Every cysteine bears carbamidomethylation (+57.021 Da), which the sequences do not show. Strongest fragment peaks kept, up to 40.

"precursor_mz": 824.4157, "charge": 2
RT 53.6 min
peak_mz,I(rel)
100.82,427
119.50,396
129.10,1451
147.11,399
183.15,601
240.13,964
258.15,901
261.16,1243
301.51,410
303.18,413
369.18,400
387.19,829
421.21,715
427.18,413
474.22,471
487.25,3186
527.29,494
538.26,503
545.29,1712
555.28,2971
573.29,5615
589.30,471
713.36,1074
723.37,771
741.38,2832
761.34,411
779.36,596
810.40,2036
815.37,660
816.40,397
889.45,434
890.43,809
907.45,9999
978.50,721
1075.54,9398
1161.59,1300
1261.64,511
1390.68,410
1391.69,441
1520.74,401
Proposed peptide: KEESVPAPPPEPENK
Conf.: 99%
Chemical formula: C72H114N18O26
Mass error: +1.0 ppm
Bond coverage: 10 of 14
Source protein: Biorientation of chromosomes in cell division 1 (BOD1, A0A8V0XX70)
Precursor neutral mass: 1646.817 Da
Order not fixed by the main ion series: K1-E2, P9-E11, P12-E13
Peaks accounted for: 147.11 y1, 261.16 y2, 487.25 y4, 810.40 y7, 907.45 y8, 978.50 y9, 1075.54 y10, 1261.64 y12, 1390.68 y13, 258.15 b2, 387.19 b3, 474.22 b4, 573.29 b5, 741.38 b7, 1161.59 b11, 129.10 y1-H2O, 889.45 y8-H2O, 890.43 y8-NH3, 240.13 b2-H2O, 369.18 b3-H2O, 555.28 b5-H2O, 723.37 b7-H2O, 545.29 a5, 421.21 internal PPPE, 589.30 internal PAPPPE, 1391.69 y13 isotope

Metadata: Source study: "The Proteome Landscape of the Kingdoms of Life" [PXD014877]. The sample: organism: Gallus gallus; fraction: high-pH fraction 7. Digested with trypsin. Fragmentation by HCD; spectra measured on Q Exactive.